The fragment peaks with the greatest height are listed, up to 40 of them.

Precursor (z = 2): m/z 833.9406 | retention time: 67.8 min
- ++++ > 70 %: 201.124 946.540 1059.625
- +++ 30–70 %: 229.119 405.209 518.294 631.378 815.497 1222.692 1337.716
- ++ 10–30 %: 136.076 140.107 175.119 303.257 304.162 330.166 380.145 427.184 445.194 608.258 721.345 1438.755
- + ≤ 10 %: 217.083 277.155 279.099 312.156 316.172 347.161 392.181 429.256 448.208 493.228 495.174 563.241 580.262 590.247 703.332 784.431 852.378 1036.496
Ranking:
- DLTDYLMK[Propionyl]ILTER, fairly high
Modifications: propionylation on K8
Elemental formula: C74H123N17O24S
Calculated mass: 1665.8648 Da
Precursor error: +1.1 ppm
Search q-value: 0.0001
Fragment annotation: 175.12 -> y1, 304.16 -> y2, 405.21 -> y3, 518.29 -> y4, 631.38 -> y5, 815.50 -> y6, 946.54 -> y7, 1059.63 -> y8, 1222.69 -> y9, 1337.72 -> y10, 1438.76 -> y11, 229.12 -> b2, 330.17 -> b3, 445.19 -> b4, 608.26 -> b5, 721.35 -> b6, 852.38 -> b7, 1036.50 -> b8, 312.16 -> b3-H2O, 427.18 -> b4-H2O, 590.25 -> b5-H2O, 703.33 -> b6-H2O, 201.12 -> a2, 580.26 -> a5, 217.08 -> internal TD, 277.16 -> internal YL, 279.10 -> internal DY, 316.17 -> internal MK[Propionyl], 380.15 -> internal TDY, 392.18 -> internal DYL, 429.26 -> internal LMK[Propionyl], 493.23 -> internal LTDY, 136.08 -> imm Y

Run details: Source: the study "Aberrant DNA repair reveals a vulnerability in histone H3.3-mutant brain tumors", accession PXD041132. Organism of origin: Homo sapiens. Recorded for this sample: strain: U2OS; material: cells (histone gel bands from total extract). The proteins underwent trypsin digestion. Instrument = Q Exactive HF; fragmentation = HCD.